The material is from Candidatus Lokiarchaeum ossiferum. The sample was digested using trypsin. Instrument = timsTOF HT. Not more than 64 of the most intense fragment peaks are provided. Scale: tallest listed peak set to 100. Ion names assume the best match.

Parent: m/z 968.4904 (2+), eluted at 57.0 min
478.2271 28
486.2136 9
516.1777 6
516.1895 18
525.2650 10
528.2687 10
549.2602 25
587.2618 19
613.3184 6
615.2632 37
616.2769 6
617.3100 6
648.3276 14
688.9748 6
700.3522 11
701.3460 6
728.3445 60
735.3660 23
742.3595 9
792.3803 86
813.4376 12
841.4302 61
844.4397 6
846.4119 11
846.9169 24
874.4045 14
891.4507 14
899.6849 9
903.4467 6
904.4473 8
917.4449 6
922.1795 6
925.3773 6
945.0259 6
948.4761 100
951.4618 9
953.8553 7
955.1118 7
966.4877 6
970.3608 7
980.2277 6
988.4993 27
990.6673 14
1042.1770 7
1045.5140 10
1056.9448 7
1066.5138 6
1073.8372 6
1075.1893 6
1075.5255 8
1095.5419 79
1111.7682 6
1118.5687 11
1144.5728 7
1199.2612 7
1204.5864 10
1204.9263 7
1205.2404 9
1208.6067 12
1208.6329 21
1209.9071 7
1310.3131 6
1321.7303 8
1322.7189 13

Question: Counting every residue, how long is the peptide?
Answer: It contains 19 residues.

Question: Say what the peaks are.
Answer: 948.4761 y10, 792.3803 y8, 1095.5419 y11, 841.4302 b8, 728.3445 b7, 615.2632 b6, 478.2271 y4, 988.4993 b9, 549.2602 y5, 735.3660 y7, 1208.6329 y12, 516.1895 b5, 891.4507 y9, 648.3276 y6, 813.4376 a8, 700.3522 a7, 1045.5140 b10, 1321.7303 y13, 1144.5728 b11

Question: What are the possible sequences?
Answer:
- AEDAEVLIFGVGSVASESR [99%]

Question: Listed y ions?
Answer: y4, y5, y6, y7, y8, y9, y10, y11, y12 and y13.